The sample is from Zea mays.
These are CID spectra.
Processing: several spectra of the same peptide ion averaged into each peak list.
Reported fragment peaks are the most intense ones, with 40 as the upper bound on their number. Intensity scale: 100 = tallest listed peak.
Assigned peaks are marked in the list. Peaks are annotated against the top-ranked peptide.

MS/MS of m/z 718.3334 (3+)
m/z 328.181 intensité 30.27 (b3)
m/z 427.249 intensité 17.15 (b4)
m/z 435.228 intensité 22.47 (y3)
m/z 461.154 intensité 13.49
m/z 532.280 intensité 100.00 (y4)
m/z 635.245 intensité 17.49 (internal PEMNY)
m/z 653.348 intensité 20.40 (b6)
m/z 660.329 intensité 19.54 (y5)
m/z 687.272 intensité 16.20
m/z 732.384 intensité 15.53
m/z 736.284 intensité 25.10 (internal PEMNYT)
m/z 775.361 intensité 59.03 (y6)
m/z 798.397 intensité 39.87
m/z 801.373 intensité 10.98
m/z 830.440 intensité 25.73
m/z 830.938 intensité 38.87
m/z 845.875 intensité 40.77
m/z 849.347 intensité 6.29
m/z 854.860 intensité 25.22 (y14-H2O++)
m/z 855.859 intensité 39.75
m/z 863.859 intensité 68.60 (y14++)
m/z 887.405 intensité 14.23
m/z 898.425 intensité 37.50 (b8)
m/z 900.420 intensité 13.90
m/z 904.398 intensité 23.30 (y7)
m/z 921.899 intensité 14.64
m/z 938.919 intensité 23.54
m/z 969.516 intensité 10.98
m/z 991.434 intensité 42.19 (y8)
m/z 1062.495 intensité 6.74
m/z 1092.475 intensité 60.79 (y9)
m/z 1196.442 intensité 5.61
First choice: LVDVPEMNYTSEDQPYPR (very high, 99%)
Modified residues: none
Calculated mass: 2151.9783 Da
Explained intensity: 63%
Bonds covered: 11 of 17